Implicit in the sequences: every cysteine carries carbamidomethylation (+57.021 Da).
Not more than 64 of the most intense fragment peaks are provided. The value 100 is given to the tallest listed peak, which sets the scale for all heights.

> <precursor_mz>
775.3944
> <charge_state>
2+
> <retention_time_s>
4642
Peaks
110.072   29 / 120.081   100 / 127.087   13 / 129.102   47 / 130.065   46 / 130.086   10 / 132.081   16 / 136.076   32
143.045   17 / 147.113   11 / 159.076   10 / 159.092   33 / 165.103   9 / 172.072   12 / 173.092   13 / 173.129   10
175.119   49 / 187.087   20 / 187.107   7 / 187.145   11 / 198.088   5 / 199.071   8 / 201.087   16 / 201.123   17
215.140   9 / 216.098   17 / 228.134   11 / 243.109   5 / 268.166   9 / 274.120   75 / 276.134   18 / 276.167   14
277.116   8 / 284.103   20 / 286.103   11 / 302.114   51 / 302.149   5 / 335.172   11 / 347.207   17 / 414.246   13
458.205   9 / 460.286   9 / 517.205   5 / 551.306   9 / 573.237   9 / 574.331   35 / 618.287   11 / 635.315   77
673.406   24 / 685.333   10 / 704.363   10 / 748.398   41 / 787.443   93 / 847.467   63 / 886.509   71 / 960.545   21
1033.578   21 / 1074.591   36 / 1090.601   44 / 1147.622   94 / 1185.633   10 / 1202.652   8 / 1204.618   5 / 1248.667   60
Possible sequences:
#1 DWTGGFVNVNLATR (prob. 99%)
PTMs: none; Intensity explained: 54%; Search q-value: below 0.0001; Species: Dreissena polymorpha; Measured neutral mass: 1548.774 Da
Explained peaks: 175.12 (y1); 276.17 (y2); 347.21 (y3); 460.29 (y4); 574.33 (y5); 673.41 (y6); 787.44 (y7); 886.51 (y8); 1033.58 (y9); 1090.60 (y10); 1147.62 (y11); 1248.67 (y12); 302.11 (b2); 517.21 (b5); 284.10 (b2-H2O); 274.12 (a2); 159.08 (int. TG); 173.09 (int. AT); 198.09 (int. TGG-H2O); 216.10 (int. TGG); 228.13 (int. NL); 120.08 (F immonium); 159.09 (W immonium)

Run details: The specimen is from Dreissena polymorpha. Proteogenomic study of zebra mussel hemolymph combining RNA-seq-derived protein databases with shotgun proteomics to discover immune proteins in hemocytes and plasma. Four hemolymph-derived protein samples were analysed. The proteins underwent trypsin digestion. The instrument was Q Exactive.